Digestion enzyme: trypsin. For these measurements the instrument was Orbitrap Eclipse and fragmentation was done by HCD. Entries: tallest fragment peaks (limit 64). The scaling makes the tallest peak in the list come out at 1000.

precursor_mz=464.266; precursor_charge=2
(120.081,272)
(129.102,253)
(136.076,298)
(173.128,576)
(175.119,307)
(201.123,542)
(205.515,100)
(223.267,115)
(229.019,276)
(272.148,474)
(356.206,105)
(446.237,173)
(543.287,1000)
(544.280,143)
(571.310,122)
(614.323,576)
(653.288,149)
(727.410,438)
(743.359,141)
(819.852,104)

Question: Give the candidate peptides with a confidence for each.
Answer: SLLAPPSSR
Certainty: very strong, 99%

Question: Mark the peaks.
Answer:
173.128,a2
175.119,y1
201.123,b2
272.148,y5++
446.237,y4
543.287,y5
614.323,y6
727.410,y7